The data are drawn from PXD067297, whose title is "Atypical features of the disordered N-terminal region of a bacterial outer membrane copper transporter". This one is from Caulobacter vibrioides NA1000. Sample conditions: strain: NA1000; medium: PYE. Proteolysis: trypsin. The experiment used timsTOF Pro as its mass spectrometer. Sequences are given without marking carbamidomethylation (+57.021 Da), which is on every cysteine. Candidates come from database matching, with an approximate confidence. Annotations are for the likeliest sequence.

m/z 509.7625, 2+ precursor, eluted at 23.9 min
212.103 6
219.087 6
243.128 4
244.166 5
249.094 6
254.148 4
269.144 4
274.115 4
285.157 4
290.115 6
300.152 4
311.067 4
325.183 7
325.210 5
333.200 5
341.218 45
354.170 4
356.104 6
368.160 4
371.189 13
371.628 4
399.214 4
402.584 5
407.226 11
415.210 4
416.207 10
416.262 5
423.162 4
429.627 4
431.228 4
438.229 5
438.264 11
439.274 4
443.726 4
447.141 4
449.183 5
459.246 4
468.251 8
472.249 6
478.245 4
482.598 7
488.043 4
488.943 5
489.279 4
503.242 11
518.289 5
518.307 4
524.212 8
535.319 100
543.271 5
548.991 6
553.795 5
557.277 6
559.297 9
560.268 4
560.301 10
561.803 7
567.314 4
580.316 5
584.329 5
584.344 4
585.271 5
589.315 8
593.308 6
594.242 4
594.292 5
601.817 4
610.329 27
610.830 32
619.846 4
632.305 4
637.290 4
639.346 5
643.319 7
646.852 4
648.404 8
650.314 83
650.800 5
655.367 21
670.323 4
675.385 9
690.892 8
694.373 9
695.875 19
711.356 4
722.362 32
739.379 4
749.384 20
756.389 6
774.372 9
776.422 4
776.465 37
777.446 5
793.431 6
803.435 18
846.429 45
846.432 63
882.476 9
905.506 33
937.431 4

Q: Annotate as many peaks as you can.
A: y4 416.207, y5 503.242, y6 650.314, y7 749.384, y8 846.432, y9 2+ 459.246, y6-H2O 632.305, y8-NH3 2+ 415.210

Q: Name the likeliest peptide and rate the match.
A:
1. TAPVFSPDGK (confidence 99%)

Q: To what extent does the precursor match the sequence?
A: The m/z should be 509.7638 in theory, so the error is -2.6 ppm.